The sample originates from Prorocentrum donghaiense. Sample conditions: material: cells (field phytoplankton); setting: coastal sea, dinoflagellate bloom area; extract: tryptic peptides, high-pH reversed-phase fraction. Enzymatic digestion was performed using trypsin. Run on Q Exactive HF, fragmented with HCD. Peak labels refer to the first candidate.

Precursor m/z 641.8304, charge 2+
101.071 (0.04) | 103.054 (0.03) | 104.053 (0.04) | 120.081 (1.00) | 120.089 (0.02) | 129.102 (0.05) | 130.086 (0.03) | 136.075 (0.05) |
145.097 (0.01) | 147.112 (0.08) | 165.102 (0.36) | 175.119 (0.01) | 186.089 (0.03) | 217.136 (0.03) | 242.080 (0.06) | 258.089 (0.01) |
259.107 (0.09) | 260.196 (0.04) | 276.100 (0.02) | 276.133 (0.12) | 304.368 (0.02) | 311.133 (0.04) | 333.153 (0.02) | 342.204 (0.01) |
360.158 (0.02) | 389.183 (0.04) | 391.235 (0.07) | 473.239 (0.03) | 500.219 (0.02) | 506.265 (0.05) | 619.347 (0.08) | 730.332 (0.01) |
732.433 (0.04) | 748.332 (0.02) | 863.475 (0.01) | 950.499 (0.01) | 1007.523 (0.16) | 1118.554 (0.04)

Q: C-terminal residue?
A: Lysine (K).

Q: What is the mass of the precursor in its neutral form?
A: The value is 1281.646 Da, the product of (m/z − 1.00728) and 2.

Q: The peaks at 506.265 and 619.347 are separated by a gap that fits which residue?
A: That is a gap of 113.082, so it matches leucine or isoleucine (L/I) (residue mass 113.084).

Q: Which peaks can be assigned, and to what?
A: 147.112 -> y1+ +K, 260.196 -> y2+ +L, 391.235 -> y3+ +M, 506.265 -> y4+ +D, 619.347 -> y5+ +L, 732.433 -> y6+ +I, 863.475 -> y7+ +M, 950.499 -> y8+ +S, 1007.523 -> y9+ +G, 276.133 -> b2+ +FQ, 333.153 -> b3+ +G, 129.102 -> y1-H2O+, 130.086 -> y1-NH3+, 259.107 -> b2-NH3+, 186.089 -> internal-QG, 258.089 -> internal-GSM-H2O, 276.100 -> internal-GSM, 342.204 -> internal-ILD, 360.158 -> internal-LDM, 389.183 -> internal-GSMI, 473.239 -> internal-MILD, 101.071 -> imm Q, 104.053 -> imm M, 120.081 -> imm F

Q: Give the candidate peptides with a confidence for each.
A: FQGSMILDMLK
Est. probability: 99%

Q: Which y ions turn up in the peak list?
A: y1, y2, y3, y4, y5, y6, y7, y8 and y9.

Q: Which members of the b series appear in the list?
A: b2 and b3.

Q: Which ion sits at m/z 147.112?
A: Peak m/z 147.112 -> y1+: the last residue (K), charge 1+.

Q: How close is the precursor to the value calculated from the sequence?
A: By calculation the m/z is 641.8303, which means an error of +0.1 ppm.